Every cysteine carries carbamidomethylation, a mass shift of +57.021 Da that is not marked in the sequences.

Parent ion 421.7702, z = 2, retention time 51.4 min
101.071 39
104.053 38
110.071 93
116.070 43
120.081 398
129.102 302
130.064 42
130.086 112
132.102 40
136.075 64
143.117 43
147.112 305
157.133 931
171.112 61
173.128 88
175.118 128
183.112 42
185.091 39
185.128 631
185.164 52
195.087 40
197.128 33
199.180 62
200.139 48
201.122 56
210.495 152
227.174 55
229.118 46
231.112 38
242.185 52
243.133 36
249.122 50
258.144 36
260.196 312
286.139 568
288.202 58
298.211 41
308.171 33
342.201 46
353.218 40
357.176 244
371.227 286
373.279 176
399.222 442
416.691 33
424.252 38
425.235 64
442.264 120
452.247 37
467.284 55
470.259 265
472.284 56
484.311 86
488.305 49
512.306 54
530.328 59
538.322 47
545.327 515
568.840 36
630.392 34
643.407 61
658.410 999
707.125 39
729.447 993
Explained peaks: y1 147.11; y2 260.20; y3 373.28; y4 488.31; y5 545.33; y6 658.41; y7 729.45; b2 185.13; b3 298.21; b5 470.26; y1-H2O 129.10; y1-NH3 130.09; y2-H2O 242.19; b5-H2O 452.25; a2 157.13; a5 442.26; int(IG-CO) 143.12; int(IG) 171.11; int(LI-CO) 199.18; int(DL-CO) 201.12; int(LI) 227.17; int(DL) 229.12; int(IGD) 286.14; int(DLI) 342.20; int(AIGD) 357.18; int(IGDL) 399.22
Match: IAIGDLIK
ID confidence: 0.99
PTMs: none
Elemental formula: C39H71N9O11
Calculated mass: 841.5273 Da
Precursor error: -1.7 ppm
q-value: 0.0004
Source protein: T-complex protein 1 subunit beta (LOC116289398, A0A6P8HHW9)
Protein positions: 31-38
Measured neutral mass: 841.526 Da

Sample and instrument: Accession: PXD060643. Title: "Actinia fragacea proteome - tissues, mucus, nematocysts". The biological material was derived from Actinia fragacea. Recorded for this sample: extract: SDT buffer protein extract, trypsin digest. Enzyme used for proteolysis: trypsin. Acquisition: HCD on Q Exactive HF.